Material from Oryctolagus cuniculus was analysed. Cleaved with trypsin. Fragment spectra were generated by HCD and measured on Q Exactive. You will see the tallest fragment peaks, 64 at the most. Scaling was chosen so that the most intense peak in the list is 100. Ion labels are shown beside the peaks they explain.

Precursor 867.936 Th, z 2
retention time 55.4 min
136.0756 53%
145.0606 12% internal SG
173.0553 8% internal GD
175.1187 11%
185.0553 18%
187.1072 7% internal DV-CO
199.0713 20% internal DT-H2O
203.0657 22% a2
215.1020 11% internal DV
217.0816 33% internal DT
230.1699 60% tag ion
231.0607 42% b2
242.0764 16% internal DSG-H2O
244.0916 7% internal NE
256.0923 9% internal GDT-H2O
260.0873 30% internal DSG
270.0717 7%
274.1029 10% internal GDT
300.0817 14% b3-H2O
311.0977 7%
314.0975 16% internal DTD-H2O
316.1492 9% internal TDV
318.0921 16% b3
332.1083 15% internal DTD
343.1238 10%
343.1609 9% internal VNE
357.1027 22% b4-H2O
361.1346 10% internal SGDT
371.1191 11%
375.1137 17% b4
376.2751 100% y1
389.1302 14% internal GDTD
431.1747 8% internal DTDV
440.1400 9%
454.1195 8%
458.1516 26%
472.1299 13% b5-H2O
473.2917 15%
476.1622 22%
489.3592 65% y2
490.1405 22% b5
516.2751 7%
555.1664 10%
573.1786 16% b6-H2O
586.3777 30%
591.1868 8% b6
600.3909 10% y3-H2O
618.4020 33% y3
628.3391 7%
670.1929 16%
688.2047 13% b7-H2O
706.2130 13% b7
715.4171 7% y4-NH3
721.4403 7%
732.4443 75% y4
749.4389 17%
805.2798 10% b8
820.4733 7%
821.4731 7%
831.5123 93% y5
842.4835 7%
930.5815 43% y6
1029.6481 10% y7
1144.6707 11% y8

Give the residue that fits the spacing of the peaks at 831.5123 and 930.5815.
Gap of 99.0692 observed, consistent with residue mass 99.0684 for valine (V).

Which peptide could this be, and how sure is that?
1. DDSGDTDVVVNELK(tmt) (0.99)

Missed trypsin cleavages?
The peptide contains none.

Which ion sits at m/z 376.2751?
The ion at m/z 376.2751 is y1, corresponding to the last residue (K), charge 1+.

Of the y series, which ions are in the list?
y1, y2, y3, y4, y5, y6, y7 and y8.